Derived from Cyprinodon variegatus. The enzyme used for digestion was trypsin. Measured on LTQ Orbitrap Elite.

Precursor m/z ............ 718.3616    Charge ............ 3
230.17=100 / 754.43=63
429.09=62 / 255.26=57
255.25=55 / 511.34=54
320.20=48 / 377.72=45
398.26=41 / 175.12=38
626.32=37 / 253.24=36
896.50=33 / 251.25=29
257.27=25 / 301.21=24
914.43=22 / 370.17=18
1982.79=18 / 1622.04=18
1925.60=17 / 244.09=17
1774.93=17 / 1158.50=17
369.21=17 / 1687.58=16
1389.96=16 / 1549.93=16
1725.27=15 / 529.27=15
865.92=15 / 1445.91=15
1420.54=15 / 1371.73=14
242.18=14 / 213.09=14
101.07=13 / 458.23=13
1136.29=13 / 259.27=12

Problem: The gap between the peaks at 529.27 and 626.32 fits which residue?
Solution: The step is 97.05; proline (P) has residue mass 97.05 and matches it.

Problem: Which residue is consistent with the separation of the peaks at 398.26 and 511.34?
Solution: The step is 113.08; leucine or isoleucine (L/I) has residue mass 113.08 and matches it.

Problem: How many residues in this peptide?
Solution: Length: 20 residues.

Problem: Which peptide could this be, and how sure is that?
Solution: (tmt)-APLQDAAVEDGGSSPAAPDR (prob. 99%)

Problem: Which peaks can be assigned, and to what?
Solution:
ion	m/z
whole tag	230.17
b5	754.43
b3	511.34
b2	398.26
y1	175.12
y6	626.32
b7	896.50
b1	301.21
y10	914.43
y3-NH3	370.17
y12	1158.50
y5	529.27
immonium Q	101.07
y4	458.23

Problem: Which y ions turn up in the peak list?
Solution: y1, y4, y5, y6, y10 and y12.

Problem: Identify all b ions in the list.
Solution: b1, b2, b3, b5 and b7.

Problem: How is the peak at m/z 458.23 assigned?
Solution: The ion y4 gives the peak at m/z 458.23; it corresponds to the last 4 residues (APDR), charge 1+.

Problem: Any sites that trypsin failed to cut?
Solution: No missed sites.